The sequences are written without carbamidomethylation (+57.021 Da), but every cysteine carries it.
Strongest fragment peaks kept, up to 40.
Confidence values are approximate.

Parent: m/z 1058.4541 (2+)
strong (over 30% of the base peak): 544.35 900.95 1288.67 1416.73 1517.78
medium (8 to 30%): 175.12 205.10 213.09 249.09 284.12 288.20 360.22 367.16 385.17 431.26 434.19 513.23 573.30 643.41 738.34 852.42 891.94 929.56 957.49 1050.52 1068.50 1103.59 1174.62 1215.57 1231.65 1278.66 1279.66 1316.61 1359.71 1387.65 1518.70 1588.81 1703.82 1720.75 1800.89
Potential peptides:
  M(+15.99)TFN(+0.98)SMATFSENSAYELR (confidence 98%)
Error: +0.5 ppm
Share of listed intensity explained: 18%
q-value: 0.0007
Precursor neutral mass: 2114.894 Da
Fragment assignments: y1 175.12, y2 288.20, y7 852.42, y9 1068.50, y10 1215.57, y11 1316.61, y12 1387.65, y13 1518.70, y15 1720.75, b2 249.09

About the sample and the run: The specimen is from Ectocarpus siliculosus. Recorded for this sample: strain: Ec32; material: histones from isolated nuclei; extract: acid-extracted histones, SDS-PAGE gel band, protease digest. The enzyme used for digestion was trypsin. Precursors were fragmented using HCD; instrument: Q Exactive HF-X.